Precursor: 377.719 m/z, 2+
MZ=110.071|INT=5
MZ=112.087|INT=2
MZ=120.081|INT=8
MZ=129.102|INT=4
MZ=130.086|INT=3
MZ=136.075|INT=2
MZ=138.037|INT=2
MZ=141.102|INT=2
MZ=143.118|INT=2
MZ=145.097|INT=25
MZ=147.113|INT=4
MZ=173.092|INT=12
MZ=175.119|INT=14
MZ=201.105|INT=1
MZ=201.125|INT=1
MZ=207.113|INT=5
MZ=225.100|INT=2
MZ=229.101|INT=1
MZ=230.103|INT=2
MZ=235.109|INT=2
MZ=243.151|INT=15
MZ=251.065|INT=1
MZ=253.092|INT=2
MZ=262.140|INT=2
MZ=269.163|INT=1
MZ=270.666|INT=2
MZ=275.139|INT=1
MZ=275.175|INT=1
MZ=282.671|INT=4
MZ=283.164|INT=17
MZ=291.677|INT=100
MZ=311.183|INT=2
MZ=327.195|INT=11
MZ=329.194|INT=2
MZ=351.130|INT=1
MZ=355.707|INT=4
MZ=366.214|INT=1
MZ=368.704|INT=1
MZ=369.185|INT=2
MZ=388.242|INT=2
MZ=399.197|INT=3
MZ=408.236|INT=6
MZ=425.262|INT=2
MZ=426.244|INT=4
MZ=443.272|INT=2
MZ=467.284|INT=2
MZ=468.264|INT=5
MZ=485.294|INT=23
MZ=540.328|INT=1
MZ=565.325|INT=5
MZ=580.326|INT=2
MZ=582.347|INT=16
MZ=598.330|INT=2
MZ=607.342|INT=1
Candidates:
#1 ATRPGPR: tentative, 45%
Explained peaks:
MZ=110.071|INT=5 [?]
MZ=112.087|INT=2 [immonium R-NH3]
MZ=120.081|INT=8 [?]
MZ=129.102|INT=4 [?]
MZ=130.086|INT=3 [?]
MZ=136.075|INT=2 [?]
MZ=138.037|INT=2 [?]
MZ=141.102|INT=2 [?]
MZ=143.118|INT=2 [?]
MZ=145.097|INT=25 [a2]
MZ=147.113|INT=4 [?]
MZ=173.092|INT=12 [b2]
MZ=175.119|INT=14 [y1]
MZ=201.105|INT=1 [?]
MZ=201.125|INT=1 [?]
MZ=207.113|INT=5 [?]
MZ=225.100|INT=2 [?]
MZ=229.101|INT=1 [?]
MZ=230.103|INT=2 [?]
MZ=235.109|INT=2 [?]
MZ=243.151|INT=15 [?]
MZ=251.065|INT=1 [?]
MZ=253.092|INT=2 [?]
MZ=262.140|INT=2 [?]
MZ=269.163|INT=1 [?]
MZ=270.666|INT=2 [?]
MZ=275.139|INT=1 [?]
MZ=275.175|INT=1 [?]
MZ=282.671|INT=4 [?]
MZ=283.164|INT=17 [y5-NH3^2]
MZ=291.677|INT=100 [y5^2]
MZ=311.183|INT=2 [b3-H2O]
MZ=327.195|INT=11 [?]
MZ=329.194|INT=2 [b3]
MZ=351.130|INT=1 [?]
MZ=355.707|INT=4 [?]
MZ=366.214|INT=1 [?]
MZ=368.704|INT=1 [?]
MZ=369.185|INT=2 [?]
MZ=388.242|INT=2 [?]
MZ=399.197|INT=3 [?]
MZ=408.236|INT=6 [b4-H2O]
MZ=425.262|INT=2 [?]
MZ=426.244|INT=4 [b4]
MZ=443.272|INT=2 [?]
MZ=467.284|INT=2 [?]
MZ=468.264|INT=5 [?]
MZ=485.294|INT=23 [?]
MZ=540.328|INT=1 [?]
MZ=565.325|INT=5 [y5-NH3]
MZ=580.326|INT=2 [b6]
MZ=582.347|INT=16 [y5]
MZ=598.330|INT=2 [?]
MZ=607.342|INT=1 [?]

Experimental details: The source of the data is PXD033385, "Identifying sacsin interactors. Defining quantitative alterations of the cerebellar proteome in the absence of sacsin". The study's record names Homo sapiens and Mus musculus. The sample: strain: C57BL/6; material: cerebellum; genotype: Sacs knockout; extract: whole tissue lysate (8 M urea); method: Orbitrap Exploris 480. Protease used: trypsin. How were the ions fragmented? By HCD.